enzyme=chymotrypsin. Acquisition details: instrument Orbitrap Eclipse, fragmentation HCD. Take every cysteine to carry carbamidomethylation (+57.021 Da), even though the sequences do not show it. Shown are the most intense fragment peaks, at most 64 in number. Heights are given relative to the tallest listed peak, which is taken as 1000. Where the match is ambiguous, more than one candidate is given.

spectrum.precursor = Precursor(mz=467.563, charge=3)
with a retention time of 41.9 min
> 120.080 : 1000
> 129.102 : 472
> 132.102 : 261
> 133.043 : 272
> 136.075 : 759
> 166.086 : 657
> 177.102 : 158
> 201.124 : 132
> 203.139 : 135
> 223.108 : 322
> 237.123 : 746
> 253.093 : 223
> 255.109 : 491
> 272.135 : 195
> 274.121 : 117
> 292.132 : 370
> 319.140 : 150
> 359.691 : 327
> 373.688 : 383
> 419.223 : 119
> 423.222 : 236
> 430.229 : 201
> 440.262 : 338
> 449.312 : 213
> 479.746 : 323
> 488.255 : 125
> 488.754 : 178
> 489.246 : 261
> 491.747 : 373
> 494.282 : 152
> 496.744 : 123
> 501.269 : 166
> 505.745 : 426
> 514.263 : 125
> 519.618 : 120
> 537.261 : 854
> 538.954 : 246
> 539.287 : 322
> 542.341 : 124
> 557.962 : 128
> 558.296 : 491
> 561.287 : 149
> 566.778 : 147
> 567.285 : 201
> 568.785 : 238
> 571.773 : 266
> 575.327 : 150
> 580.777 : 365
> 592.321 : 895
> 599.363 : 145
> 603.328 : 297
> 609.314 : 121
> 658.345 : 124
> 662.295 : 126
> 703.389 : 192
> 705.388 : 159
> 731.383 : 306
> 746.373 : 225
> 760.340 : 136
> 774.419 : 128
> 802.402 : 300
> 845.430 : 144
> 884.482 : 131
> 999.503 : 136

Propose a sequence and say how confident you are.
TYHDSRIHVCL
Estimated confidence: 0.99

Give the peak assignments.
{"132.102": "y1 +L", "292.132": "y2 +C", "884.482": "y7", "999.503": "y8 +D", "568.785": "y9^2 +H", "760.340": "b6", "505.745": "b8^2 +IH", "274.121": "y2-18", "491.747": "y8-17^2", "496.744": "b8-18^2", "237.123": "a2", "494.282": "int(SRIH)", "133.043": "immonium C(cam)", "136.075": "immonium Y"}

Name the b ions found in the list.
b6 and b8.

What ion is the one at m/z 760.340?
That peak, m/z 760.340, is b6: the first 6 residues (TYHDSR), charge 1+.

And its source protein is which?
Septin-6 (SEPTIN6, Q14141), residues 142 to 152 (shared; other genes: 1).